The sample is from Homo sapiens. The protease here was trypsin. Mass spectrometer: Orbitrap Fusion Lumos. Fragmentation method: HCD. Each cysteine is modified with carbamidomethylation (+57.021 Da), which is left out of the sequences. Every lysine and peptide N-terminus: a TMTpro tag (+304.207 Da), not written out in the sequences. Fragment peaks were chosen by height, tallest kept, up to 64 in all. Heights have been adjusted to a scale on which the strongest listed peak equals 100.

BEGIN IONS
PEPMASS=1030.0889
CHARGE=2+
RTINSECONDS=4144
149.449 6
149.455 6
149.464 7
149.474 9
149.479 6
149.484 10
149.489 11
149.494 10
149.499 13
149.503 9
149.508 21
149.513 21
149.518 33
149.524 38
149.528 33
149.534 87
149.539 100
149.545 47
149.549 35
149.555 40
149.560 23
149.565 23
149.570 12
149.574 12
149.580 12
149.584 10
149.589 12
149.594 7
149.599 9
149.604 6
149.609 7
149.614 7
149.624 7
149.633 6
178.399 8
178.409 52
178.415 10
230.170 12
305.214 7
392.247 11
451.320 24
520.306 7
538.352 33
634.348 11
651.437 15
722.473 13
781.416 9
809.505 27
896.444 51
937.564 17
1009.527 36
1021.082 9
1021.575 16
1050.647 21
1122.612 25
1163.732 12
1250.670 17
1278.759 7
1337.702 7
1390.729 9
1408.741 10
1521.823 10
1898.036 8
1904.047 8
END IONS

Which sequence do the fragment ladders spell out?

A precursor at m/z 1030.0889 with charge 2+ means a neutral mass of 2058.163 Da.

Reading from the C-terminal end, the y series starts at water plus a proton (19.018):
y1 451.320: +432.302 = K(+304.21)
y2 538.352: +87.032 = S
y3 651.437: +113.085 = L/I
y4 722.473: +71.036 = A
y5 809.505: +87.032 = S
y6 937.564: +128.059 = Q
y7 1050.647: +113.083 = L/I
y8 1163.732: +113.085 = L/I
y9 1278.759: +115.027 = D
Last y ion to MH+: 780.41 = an unread stretch

We read the b series from the N-terminus, starting from a proton (1.007):
b1 392.247: +391.240 = S with the terminal +304.21
b2 520.306: +128.059 = Q
b3 634.348: +114.042 = N
b4 781.416: +147.068 = F
b5 896.444: +115.028 = D
b6 1009.527: +113.083 = L/I
b7 1122.612: +113.085 = L/I
b8 1250.670: +128.058 = Q
b9 1337.702: +87.032 = S
b10 1408.741: +71.039 = A
b11 1521.823: +113.082 = L/I
(MH+ - H2O) less the final b ion: 519.34 = a gap that may be K(+304.21) + S (this step gives no order)

Match = SQNFDILQSAISK, mass (calc.) = 2058.161 Da. Note that the steps do not separate L from I.

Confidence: 0.99
Labelled peaks: 305.214 -> whole tag | 392.247 -> b1 | 451.320 -> y1 | 520.306 -> b2 | 538.352 -> y2 | 634.348 -> b3 | 651.437 -> y3 | 722.473 -> y4 | 781.416 -> b4 | 809.505 -> y5 | 896.444 -> b5 | 937.564 -> y6 | 1009.527 -> b6 | 1021.082 -> precursor-H2O²⁺ | 1021.575 -> precursor-NH3²⁺ | 1050.647 -> y7 | 1122.612 -> b7 | 1163.732 -> y8 | 1250.670 -> b8 | 1278.759 -> y9 | 1337.702 -> b9 | 1390.729 -> b10-H2O | 1408.741 -> b10 | 1521.823 -> b11